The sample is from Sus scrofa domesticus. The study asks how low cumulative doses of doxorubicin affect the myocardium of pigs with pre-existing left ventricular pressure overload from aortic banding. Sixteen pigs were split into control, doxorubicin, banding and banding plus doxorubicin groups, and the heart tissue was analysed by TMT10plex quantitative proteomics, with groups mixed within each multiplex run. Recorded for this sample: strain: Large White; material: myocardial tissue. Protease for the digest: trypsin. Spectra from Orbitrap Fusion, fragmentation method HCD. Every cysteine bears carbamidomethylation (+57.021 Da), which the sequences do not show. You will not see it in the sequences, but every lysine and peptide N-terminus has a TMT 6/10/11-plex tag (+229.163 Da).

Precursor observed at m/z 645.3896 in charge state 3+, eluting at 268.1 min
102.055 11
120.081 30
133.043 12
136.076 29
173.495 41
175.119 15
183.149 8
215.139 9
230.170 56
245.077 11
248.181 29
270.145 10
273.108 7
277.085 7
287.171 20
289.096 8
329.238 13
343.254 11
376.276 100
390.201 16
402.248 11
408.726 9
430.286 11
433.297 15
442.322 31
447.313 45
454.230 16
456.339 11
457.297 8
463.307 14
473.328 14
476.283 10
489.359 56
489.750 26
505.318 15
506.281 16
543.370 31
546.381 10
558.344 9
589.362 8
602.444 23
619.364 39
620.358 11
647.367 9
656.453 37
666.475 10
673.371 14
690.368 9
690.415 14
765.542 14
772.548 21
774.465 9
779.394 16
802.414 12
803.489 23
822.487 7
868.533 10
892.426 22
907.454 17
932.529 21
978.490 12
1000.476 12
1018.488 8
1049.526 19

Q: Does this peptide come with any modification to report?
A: No.

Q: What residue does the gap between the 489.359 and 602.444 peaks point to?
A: Gap of 113.085 observed, consistent with residue mass 113.084 for leucine or isoleucine (L/I).

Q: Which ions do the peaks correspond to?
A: 376.276: y1 +K, 489.359: y2 +L, 602.444: y3 +I, 772.548: y5 +GL, 506.281: b2 +EF, 619.364: b3 +L, 779.394: b4 +C, 907.454: b5 +Q, 978.490: b6 +A, 1049.526: b7 +A, 102.055: immonium E, 120.081: immonium F, 133.043: immonium C(cam), 230.170: intact tag

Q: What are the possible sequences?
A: EFLCQAALGLILK
Posterior probability: 0.99
Further peaks fit a co-eluting peptide: GLGTDEESILTLLTSR [z=3] - 175.119: y1, 457.297: b3, 476.283: y4, 558.344: b4, 589.362: y5, 673.371: b5, 690.415: y6, 802.414: b6, 1018.488: b8